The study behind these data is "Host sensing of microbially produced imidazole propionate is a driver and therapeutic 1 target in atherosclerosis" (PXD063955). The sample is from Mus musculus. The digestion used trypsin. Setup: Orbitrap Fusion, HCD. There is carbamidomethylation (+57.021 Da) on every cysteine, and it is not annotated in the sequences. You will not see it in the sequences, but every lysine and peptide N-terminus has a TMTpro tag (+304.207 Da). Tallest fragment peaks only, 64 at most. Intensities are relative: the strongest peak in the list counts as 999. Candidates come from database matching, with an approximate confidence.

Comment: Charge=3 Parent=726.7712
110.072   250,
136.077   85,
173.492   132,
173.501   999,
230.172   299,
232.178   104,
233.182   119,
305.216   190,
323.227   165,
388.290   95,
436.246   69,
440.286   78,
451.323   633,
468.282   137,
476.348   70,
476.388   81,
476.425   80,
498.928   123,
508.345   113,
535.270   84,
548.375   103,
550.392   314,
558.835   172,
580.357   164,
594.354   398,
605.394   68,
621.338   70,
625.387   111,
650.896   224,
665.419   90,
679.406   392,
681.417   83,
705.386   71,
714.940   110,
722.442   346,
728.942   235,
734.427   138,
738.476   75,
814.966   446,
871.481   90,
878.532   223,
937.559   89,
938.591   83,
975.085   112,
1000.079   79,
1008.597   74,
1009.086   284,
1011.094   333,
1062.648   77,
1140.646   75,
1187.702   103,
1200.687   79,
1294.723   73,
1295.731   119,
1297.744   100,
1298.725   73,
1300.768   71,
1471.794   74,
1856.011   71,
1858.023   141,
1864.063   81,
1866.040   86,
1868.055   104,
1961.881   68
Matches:
  YKSEALGVGDVK (confident)
Modified residues: only the fixed ones | Chemical formula: C80[13C]21H167N17[15N]6O28 | Precursor mass error: +1.8 ppm | Bonds covered: 9 of 11 | Protein match: Testin (Tes, P47226) | Residues: 187-198 | Organism: Mus musculus | Order taken from the database: K2-E4
Peak assignments: imm Y (136.077), cleaved tag (305.216), a1 (440.286), y1 (451.323), b1 (468.282), y2 (550.392), b4++ (558.835), b5++ (594.354), b6++ (650.896), y3 (665.419), b7++ (679.406), y4 (722.442), b8++ (728.942), b10++ (814.966), y6 (878.532), y8 (1062.648), b5 (1187.702)